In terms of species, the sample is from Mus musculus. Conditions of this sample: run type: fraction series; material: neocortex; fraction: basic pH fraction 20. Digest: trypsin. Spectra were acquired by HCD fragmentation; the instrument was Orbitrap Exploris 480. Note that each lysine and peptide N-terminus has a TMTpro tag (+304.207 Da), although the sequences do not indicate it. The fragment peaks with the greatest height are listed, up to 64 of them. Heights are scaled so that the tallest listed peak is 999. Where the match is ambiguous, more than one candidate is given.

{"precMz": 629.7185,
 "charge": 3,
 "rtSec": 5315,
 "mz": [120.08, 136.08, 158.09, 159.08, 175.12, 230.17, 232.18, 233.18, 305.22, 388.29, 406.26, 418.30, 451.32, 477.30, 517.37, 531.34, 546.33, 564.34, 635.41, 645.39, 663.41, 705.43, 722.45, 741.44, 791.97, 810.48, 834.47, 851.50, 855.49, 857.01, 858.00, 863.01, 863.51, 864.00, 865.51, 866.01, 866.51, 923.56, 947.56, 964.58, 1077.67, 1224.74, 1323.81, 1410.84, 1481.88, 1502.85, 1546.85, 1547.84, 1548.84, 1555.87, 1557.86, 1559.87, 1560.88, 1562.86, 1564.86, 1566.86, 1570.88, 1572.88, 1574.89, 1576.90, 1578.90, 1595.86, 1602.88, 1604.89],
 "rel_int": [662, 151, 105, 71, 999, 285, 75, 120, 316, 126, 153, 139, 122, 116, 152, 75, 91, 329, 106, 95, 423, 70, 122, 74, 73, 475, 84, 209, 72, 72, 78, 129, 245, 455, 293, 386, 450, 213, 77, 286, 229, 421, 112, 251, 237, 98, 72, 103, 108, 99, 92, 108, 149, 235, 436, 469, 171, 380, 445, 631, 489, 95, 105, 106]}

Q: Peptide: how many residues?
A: It contains 11 residues.

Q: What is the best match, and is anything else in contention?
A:
1. TASVFLLEKDR	very high

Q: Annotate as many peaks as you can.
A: 175.12 [y1] | 120.08 [F immonium] | 810.48 [b5] | 663.41 [b4] | 1224.74 [y7] | 564.34 [b3] | 305.22 [tag ion] | 964.58 [y5] | 1410.84 [y9] | 1481.88 [y10] | 1077.67 [y6] | 923.56 [b6] | 851.50 [y4] | 406.26 [b1] | 722.45 [y3] | 477.30 [b2] | 1323.81 [y8] | 635.41 [a4] | 158.09 [y1-NH3] | 645.39 [b4-H2O] | 546.33 [b3-H2O] | 834.47 [y4-NH3] | 947.56 [y5-NH3] | 741.44 [y10(2+)] | 857.01 [b10(2+)] | 159.08 [internal-AS] | 705.43 [y3-NH3]

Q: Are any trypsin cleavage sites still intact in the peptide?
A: The missed-cleavage count is 1, with no cut after K9.

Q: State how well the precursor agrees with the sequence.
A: The mass error is +11.3 ppm, as the calculated m/z is 629.7114.

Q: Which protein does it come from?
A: THO complex subunit 3 (Thoc3, Q8VE80), residues 78 to 88.